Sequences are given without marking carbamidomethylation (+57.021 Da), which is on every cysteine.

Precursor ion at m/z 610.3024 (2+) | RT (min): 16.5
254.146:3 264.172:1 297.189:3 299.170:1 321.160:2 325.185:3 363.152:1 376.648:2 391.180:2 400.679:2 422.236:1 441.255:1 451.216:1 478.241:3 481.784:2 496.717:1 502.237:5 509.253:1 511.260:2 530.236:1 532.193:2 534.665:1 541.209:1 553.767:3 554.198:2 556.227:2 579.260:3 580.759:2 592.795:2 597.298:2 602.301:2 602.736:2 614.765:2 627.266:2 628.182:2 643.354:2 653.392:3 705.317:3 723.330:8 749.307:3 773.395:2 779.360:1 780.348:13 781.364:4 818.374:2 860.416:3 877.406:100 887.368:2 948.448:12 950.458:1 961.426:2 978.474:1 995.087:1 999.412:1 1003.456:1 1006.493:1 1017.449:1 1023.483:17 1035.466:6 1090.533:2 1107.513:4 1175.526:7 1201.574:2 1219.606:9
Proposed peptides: {"LASAPGPDYNSK": "99%"}
Modifications: none; Molecular formula: C53H82N14O19; Calculated monoisotopic mass: 1218.5881 Da; Explained intensity: 55%; Bond coverage: 7 of 11; From protein: Iron complex outermembrane recepter protein (SAMN05444388_10522, A0A1M5NIL7); Position in protein: 505-516; Measured neutral mass: 1218.590 Da
Peak annotations: 254.146 b3-H2O; 325.185 b4-H2O; 422.236 b5-H2O; 511.260 y4; 553.767 y11++; 705.317 y6-H2O; 723.330 y6; 780.348 y7; 877.406 y8; 948.448 y9; 1017.449 y10-H2O; 1035.466 y10

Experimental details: The sample comes from Flavobacterium johnsoniae. Digest: trypsin. Data were collected on timsTOF Pro.